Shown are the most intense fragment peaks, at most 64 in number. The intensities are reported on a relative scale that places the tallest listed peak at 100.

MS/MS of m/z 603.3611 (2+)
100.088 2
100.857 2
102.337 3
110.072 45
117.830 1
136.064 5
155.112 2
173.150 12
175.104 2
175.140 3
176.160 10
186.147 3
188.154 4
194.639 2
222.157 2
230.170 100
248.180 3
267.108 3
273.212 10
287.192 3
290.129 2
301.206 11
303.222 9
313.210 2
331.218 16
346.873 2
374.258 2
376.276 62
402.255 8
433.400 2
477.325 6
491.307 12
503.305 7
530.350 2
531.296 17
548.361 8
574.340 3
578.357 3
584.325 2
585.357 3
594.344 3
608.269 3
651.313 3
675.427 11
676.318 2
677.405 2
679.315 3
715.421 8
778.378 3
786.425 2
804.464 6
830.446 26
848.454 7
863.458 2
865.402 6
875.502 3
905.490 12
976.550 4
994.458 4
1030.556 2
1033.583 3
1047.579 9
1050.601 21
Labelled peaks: intact tag = 230.17, a1 = 303.22, b1 = 331.22, a2 = 374.26, y1 = 376.28, b2 = 402.26, y2 = 491.31, a3 = 503.31, b3 = 531.30, b4-H2O = 584.33, y4 = 675.43, b5 = 715.42, y5 = 804.46, b6 = 830.45, y6 = 875.50
Possible peptides:
- [TMT6plex]-TAEALDK[TMT6plex] | high, 90%
PTMs: a TMT 6/10/11-plex tag on the N-terminus and a TMT 6/10/11-plex tag on K7 | Elemental formula: C47[13C]8H94N10[15N]2O17 | Calculated monoisotopic mass: 1204.7069 Da | Share of listed intensity explained: 54% | Bonds covered: 5 of 6 | Observed mass: 1204.708 Da | Order taken from the database: A4-L5

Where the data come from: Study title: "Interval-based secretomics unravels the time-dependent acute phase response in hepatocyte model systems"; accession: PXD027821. Sample from Homo sapiens. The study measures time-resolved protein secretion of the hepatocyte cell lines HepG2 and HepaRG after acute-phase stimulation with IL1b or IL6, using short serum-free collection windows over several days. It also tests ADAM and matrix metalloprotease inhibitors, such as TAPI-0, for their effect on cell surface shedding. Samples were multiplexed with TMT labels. Sample conditions: material: secretome (cell culture supernatant). The peptides result from digestion with trypsin. Acquired on Q Exactive.